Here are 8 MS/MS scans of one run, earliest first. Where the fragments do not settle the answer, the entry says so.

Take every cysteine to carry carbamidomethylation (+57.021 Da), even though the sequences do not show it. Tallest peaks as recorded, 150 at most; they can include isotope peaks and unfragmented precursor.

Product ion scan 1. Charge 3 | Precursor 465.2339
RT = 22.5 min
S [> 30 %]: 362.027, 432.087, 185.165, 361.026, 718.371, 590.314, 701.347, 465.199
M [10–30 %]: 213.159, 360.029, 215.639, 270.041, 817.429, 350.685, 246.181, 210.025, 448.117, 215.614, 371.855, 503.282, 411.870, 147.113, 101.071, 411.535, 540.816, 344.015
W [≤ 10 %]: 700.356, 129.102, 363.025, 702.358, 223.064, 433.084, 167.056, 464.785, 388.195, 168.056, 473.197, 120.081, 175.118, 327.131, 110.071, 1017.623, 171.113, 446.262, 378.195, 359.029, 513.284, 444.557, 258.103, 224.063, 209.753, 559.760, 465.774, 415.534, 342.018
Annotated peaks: no ion series assigned
Putative peptide: unidentified

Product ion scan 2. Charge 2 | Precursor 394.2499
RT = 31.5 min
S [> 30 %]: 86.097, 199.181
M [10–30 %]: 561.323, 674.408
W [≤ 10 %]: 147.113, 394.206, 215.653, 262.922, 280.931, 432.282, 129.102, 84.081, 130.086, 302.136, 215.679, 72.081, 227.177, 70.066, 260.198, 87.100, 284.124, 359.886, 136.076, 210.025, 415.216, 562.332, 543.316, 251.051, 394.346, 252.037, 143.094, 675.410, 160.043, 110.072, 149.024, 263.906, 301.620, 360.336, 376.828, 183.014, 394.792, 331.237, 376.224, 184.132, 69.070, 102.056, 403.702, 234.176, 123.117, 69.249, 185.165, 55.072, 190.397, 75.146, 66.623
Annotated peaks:
147.113	y1
260.198	y2
331.237	y3
432.282	y4
561.323	y5
674.408	y6
227.177	b2
129.102	y1-H2O
130.086	y1-NH3
543.316	y5-H2O
199.181	a2
284.124	ETA-H2O internal
302.136	ETA internal
415.216	IETA internal
84.081	imm K-NH3
86.097	imm L/I
102.056	imm E
87.100	imm L/I M+1
562.332	y5 M+1
675.410	y6 M+1
Putative peptide: IIETAIK
Confidence: 99%
Also possible: none found

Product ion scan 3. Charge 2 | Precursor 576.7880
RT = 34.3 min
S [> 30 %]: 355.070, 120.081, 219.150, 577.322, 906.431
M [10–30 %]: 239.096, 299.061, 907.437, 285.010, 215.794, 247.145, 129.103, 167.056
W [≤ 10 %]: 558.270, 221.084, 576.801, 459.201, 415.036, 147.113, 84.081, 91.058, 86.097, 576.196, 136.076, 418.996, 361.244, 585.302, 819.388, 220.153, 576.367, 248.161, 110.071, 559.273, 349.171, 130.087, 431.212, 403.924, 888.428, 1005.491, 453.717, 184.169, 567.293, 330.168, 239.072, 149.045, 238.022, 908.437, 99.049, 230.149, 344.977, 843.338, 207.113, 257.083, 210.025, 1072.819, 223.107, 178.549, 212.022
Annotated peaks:
147.113	y1
349.171	y3
585.302	y5
819.388	y7
906.431	y8
453.717	y8++
1005.491	y9
247.145	b2
129.103	y1-H2O
130.087	y1-NH3
431.212	y4-NH3
567.293	y5-H2O
888.428	y8-H2O
219.150	a2
459.201	SSFH internal
84.081	imm K-NH3
110.071	imm H
120.081	imm F
220.153	a2 M+1
907.437	y8 M+1
908.437	y8 M+2
Putative peptide: FVSSFHVSDK
Confidence: 95%
Also possible: none found

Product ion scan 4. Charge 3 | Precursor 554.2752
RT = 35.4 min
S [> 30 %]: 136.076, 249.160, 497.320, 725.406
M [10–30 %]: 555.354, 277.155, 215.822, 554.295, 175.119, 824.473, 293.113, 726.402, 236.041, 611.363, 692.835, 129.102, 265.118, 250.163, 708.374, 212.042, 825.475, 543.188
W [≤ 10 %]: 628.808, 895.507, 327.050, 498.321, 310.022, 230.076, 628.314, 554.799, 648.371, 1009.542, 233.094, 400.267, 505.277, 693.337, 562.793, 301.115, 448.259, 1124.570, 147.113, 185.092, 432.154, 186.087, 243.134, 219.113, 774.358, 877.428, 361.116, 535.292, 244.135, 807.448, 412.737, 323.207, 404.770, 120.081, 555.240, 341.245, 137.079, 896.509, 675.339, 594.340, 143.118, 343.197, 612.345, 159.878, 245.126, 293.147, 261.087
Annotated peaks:
175.119	y1
400.267	y3
497.320	y4
249.160	y4++
611.363	y5
725.406	y6
824.473	y7
412.737	y7++
895.507	y8
448.259	y8++
1009.542	y9
505.277	y9++
1124.570	y10
562.793	y10++
628.314	y11++
692.835	y12++
774.358	y13++
277.155	b2
594.340	y5-NH3
708.374	y6-NH3
807.448	y7-NH3
186.087	NA internal
230.076	DN internal
265.118	YE-CO internal
293.113	YE internal
301.115	DNA internal
323.207	PPK internal
361.116	MDN internal
432.154	MDNA internal
136.076	imm Y
137.079	imm Y M+1
498.321	y4 M+1
693.337	y12++ M+1
726.402	y6 M+1
825.475	y7 M+1
896.509	y8 M+1
Putative peptide: LYEMDNAVNNPPKR
Confidence: 99%
Also possible: none found

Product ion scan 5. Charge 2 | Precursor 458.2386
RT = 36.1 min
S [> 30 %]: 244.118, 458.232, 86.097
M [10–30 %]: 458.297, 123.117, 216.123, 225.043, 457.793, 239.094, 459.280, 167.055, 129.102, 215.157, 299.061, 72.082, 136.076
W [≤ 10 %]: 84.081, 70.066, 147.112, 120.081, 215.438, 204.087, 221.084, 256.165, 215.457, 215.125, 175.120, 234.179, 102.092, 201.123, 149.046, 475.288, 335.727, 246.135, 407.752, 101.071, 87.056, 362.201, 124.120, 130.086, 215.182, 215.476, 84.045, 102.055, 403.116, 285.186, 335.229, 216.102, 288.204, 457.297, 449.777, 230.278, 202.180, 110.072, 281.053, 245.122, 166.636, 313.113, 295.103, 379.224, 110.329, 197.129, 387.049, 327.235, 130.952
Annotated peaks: no ion series assigned
Putative peptide: unassigned

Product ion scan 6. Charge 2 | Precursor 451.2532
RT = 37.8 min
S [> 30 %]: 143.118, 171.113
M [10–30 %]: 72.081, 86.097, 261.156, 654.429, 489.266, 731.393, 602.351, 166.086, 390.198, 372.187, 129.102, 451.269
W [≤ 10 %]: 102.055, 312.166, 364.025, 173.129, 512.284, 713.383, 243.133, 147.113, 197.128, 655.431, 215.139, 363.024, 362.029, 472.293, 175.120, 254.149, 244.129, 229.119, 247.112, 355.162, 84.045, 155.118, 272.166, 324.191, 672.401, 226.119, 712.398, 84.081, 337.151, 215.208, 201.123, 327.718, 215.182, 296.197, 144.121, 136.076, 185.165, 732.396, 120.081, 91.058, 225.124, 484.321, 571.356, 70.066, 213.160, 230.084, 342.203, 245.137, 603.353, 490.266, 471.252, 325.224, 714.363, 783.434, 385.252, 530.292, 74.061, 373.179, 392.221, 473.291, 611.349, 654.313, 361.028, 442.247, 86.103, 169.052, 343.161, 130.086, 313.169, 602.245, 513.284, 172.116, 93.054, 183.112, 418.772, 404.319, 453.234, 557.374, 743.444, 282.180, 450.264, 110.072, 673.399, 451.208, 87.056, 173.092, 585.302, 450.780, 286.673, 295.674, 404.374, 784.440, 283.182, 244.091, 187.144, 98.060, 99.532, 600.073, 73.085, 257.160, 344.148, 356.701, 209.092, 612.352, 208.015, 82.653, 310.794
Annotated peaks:
147.113	y1
261.156	y2
390.198	y3
489.266	y4
245.137	y4++
602.351	y5
731.393	y6
171.113	b2
129.102	y1-H2O
130.086	y1-NH3
244.129	y2-NH3
372.187	y3-H2O
471.252	y4-H2O
713.383	y6-H2O
714.363	y6-NH3
143.118	a2
442.247	precursor-H2O++
185.165	LV-CO internal
201.123	VE-CO internal
213.160	LV internal
215.139	LE-CO internal
225.124	LE-H2O internal
229.119	VE internal
243.133	LE internal
244.091	EN internal
324.191	ELV-H2O internal
342.203	ELV internal
343.161	VEN internal
72.081	imm V
84.045	imm E-H2O
84.081	imm K-NH3
86.097	imm L/I
87.056	imm N
102.055	imm E
73.085	imm V M+1
144.121	a2 M+1
172.116	b2 M+1
490.266	y4 M+1
603.353	y5 M+1
732.396	y6 M+1
Putative peptide: GLELVENK
Confidence: 95%
Also possible: none found

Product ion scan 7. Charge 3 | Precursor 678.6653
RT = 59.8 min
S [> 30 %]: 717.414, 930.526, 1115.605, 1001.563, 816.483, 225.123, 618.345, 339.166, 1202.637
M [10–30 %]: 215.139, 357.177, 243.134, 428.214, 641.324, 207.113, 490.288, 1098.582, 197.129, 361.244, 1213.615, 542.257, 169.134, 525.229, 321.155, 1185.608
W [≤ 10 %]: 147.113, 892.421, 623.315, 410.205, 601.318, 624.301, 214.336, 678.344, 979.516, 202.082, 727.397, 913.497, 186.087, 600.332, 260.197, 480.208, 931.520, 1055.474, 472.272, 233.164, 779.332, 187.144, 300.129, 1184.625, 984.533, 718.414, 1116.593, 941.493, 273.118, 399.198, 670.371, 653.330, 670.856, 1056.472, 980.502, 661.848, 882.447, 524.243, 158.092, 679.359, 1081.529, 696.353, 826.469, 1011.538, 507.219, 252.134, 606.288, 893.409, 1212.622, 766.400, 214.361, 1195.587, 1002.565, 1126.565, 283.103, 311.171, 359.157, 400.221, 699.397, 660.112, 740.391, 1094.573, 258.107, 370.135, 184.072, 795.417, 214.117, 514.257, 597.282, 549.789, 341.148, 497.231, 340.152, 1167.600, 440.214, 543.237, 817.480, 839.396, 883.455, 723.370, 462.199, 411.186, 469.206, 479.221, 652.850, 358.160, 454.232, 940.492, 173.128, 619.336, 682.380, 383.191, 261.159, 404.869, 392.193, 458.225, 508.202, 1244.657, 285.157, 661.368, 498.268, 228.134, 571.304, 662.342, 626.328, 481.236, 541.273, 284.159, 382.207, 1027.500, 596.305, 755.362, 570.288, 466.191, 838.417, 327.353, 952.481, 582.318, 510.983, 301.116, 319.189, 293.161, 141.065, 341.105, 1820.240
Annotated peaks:
147.113	y1
597.282	y5
696.353	y6
795.417	y7
882.447	y8
979.516	y9
779.332	b6
892.421	b7
1055.474	b8
619.336	y11-H2O++
469.206	b4-H2O
883.455	y8 M+1
1056.472	b8 M+1
Putative peptide: TNDRYELYPSVVYDATK
Confidence: 70%
Also possible: none found

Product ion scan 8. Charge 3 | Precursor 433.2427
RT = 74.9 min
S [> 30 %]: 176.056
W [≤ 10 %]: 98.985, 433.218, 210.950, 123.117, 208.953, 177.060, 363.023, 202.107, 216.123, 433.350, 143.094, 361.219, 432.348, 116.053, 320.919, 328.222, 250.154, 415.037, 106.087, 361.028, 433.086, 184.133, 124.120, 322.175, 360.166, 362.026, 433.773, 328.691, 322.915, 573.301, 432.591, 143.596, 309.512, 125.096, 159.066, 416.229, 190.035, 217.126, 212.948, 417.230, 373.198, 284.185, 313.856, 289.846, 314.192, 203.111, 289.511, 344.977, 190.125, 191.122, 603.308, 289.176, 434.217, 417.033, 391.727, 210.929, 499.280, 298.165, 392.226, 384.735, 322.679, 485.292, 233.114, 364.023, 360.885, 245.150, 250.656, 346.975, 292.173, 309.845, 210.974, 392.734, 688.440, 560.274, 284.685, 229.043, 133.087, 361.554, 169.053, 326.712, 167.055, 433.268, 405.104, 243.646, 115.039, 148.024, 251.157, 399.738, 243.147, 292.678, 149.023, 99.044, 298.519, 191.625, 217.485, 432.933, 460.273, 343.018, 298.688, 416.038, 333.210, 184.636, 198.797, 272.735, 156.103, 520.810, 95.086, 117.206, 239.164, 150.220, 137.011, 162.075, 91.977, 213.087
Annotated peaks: no ion series assigned
Putative peptide: no peptide assigned

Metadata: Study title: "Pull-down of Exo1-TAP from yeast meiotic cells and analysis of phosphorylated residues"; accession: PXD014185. Source species: Saccharomyces cerevisiae. TAP pull-down on IgG magnetic beads with benzonase, SDS-PAGE, Exo1-TAP band excised, in-gel trypsin/LysC digestion; nanoLC C18 91 min gradient, Q Exactive HF-X, top20 HCD DDA. Sample details: strain: VBD2070; material: meiotic cells; genotype: ndt80 deletion, Exo1-TAP, inducible CDC5; treatment: CDC5 induction; time: 8 h 15 min in meiosis (1 h 15 min after CDC5 induction); medium: sporulation medium; extract: Exo1-TAP pull-down, excised gel band. The proteins underwent trypsin digestion. Acquisition details: instrument Q Exactive HF-X, fragmentation HCD.